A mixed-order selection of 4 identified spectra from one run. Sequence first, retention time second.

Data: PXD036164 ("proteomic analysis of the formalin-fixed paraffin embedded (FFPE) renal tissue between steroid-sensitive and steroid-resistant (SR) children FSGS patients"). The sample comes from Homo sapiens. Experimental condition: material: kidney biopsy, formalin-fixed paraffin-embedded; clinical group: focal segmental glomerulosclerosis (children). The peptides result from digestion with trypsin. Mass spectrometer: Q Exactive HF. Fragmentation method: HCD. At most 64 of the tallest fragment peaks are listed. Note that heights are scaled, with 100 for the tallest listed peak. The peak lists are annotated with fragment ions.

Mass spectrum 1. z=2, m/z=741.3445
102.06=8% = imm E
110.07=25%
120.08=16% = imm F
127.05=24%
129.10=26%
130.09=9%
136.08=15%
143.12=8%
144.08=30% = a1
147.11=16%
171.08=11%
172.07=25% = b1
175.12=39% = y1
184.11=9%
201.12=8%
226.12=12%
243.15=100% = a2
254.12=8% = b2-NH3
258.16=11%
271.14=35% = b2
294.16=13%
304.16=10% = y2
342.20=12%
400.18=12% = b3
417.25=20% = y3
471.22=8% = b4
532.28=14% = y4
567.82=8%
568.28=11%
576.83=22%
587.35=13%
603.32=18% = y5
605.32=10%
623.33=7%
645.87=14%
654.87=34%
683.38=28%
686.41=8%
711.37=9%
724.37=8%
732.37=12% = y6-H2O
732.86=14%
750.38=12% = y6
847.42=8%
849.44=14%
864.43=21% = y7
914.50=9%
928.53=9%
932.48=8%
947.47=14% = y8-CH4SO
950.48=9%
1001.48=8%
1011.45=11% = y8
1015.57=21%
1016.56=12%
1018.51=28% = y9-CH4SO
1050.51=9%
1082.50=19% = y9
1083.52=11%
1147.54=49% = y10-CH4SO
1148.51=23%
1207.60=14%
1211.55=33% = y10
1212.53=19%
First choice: [+57.0215]-NVEAM[+15.9949]NFADIER (high, 90%)
tR = 24.6 min

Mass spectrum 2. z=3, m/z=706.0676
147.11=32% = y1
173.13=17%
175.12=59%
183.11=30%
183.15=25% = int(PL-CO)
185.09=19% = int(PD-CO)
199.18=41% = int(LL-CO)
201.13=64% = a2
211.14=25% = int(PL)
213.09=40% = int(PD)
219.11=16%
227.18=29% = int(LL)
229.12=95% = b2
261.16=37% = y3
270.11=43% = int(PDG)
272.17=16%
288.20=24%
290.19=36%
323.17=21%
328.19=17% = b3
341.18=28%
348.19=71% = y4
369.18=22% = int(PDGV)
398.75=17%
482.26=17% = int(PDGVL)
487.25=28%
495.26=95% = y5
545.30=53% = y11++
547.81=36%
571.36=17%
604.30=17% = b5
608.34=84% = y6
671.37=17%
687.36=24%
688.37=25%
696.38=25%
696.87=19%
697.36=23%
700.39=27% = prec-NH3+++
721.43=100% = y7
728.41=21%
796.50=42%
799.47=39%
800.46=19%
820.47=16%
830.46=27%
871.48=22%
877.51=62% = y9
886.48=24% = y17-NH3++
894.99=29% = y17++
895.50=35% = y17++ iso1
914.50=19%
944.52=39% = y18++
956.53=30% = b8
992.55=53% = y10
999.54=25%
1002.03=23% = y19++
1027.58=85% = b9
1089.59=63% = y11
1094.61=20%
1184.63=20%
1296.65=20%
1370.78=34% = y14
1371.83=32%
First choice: LDVEFK[+14.0157]PLAPDGVLLFSGGK (high, 85%)
tR = 64.3 min

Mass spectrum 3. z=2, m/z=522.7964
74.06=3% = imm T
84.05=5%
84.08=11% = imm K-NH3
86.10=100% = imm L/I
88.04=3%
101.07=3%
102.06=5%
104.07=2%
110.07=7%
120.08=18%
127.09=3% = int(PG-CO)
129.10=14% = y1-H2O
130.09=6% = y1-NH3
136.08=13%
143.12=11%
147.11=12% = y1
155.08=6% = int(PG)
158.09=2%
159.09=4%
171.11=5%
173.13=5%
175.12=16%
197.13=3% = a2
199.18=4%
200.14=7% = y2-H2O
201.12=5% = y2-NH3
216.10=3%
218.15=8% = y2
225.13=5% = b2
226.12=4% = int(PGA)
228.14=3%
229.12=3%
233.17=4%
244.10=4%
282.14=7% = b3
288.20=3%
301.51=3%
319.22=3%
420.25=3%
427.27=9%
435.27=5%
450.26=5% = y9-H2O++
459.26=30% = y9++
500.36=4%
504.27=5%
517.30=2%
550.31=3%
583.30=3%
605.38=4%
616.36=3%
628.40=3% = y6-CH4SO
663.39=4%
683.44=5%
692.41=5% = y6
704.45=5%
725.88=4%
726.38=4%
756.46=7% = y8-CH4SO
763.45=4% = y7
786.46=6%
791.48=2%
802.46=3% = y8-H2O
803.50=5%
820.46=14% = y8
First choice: [+27.9949]-VPGATM[+15.9949]LLAK (high, 85%)
tR = 41.5 min

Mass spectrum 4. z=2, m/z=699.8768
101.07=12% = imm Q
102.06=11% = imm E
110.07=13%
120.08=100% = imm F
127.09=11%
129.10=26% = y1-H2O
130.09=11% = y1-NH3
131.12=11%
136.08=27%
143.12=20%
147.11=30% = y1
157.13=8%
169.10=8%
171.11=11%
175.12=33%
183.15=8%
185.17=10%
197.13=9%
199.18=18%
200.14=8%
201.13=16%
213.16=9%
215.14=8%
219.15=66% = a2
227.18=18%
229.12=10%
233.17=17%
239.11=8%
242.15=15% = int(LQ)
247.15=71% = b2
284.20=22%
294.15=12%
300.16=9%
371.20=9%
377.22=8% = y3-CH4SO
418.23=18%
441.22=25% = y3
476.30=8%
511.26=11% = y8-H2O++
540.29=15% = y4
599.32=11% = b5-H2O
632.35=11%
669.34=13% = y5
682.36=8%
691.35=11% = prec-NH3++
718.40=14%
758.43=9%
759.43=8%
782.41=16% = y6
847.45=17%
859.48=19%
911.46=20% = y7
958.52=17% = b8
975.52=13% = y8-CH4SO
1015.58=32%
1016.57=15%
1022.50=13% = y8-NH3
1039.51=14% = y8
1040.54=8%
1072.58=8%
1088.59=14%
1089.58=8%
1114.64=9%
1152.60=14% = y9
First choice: VFLQQ[+0.9840]LEVFM[+15.9949]K (very high, 98%)
tR = 54.6 min